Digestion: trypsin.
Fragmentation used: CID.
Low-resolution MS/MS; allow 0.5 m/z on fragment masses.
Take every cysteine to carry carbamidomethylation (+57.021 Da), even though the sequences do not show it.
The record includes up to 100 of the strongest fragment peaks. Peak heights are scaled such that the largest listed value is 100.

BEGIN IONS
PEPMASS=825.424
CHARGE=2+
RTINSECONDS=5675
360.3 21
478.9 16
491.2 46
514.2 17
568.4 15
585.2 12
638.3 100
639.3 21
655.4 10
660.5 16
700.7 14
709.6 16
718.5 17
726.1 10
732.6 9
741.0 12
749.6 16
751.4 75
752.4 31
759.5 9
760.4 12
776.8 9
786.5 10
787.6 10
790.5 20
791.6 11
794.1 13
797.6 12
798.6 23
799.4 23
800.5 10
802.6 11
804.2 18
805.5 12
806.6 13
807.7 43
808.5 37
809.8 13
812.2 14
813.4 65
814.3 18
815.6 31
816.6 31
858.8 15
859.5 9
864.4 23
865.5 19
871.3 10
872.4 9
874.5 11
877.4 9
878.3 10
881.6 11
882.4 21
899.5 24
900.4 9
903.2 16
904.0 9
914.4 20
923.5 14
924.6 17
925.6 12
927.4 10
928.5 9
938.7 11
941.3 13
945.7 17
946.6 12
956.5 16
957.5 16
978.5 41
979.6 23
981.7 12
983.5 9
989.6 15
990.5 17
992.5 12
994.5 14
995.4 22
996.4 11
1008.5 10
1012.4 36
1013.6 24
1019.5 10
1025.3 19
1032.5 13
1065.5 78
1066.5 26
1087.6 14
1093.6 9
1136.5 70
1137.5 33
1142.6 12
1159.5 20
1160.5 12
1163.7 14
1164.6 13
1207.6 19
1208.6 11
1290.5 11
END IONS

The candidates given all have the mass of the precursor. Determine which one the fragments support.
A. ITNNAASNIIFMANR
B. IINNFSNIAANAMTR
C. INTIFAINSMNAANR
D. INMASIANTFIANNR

Option: A; peptide: ITNNAASNIIFMANR.

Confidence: near certain
Identified fragments:
| m/z | ion |
|---|---|
| 360.3 | y3 |
| 491.2 | y4 |
| 514.2 | b5 |
| 585.2 | b6 |
| 638.3 | y5 |
| 639.3 | y5 isotope |
| 718.5 | y13^2 |
| 751.4 | y6 |
| 752.4 | y6 isotope |
| 786.5 | b8 |
| 864.4 | y7 |
| 882.4 | b9-NH3 |
| 899.5 | b9 |
| 900.4 | b9 isotope |
| 978.5 | y8 |
| 979.6 | y8 isotope |
| 994.5 | b10-H2O |
| 1012.4 | b10 |
| 1013.6 | b10 isotope |
| 1065.5 | y9 |
| 1066.5 | y9 isotope |
| 1136.5 | y10 |
| 1137.5 | y10 isotope |
| 1142.6 | b11-NH3 |
| 1159.5 | b11 |
| 1160.5 | b11 isotope |
| 1207.6 | y11 |
| 1208.6 | y11 isotope |
| 1290.5 | b12 |